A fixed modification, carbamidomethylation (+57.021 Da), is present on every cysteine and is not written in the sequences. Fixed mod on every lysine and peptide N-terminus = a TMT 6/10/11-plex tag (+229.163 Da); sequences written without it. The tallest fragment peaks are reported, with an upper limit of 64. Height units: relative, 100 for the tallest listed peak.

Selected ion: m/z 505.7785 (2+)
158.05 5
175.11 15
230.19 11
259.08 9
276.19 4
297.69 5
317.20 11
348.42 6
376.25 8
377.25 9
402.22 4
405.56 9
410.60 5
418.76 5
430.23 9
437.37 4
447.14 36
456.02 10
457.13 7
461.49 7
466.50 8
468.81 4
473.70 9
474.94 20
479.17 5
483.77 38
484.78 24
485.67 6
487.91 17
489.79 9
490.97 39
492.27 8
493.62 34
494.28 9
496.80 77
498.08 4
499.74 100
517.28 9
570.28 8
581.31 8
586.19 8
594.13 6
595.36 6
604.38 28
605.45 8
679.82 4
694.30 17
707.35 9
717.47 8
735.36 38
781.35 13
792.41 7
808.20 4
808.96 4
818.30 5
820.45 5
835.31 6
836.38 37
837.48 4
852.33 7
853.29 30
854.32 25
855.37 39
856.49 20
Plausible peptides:
  SLSSMTR 98%
Elemental formula: C38[13C]4H76N11[15N]O14S | Monoisotopic mass: 1009.5429 Da | Mass error: -0.5 ppm | Share of listed intensity explained: 32% | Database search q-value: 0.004 | Source protein: Coagulation factor XII (F12, P00748) | Organism: Homo sapiens | Neutral mass: 1009.542 Da | Residues whose order the peaks leave open: none
Ions assigned: 496.80 precursor-H2O++, 735.36 b5, 836.38 b6, 604.38 b4, 694.30 y6, 175.11 y1, 317.20 b1, 707.35 a5, 259.08 y2-NH3, 517.28 b3, 430.23 b2, 494.28 y4, 581.31 y5, 717.47 b5-H2O, 605.45 b4 isotope, 158.05 y1-NH3, 276.19 y2, 837.48 b6 isotope, 402.22 a2

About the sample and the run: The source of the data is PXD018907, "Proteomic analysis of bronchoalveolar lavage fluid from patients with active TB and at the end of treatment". Sample source (organism): Homo sapiens. Digestion: trypsin. Recorded with CID fragmentation (instrument: Orbitrap Fusion Lumos). Fragment tolerance: 0.5 m/z.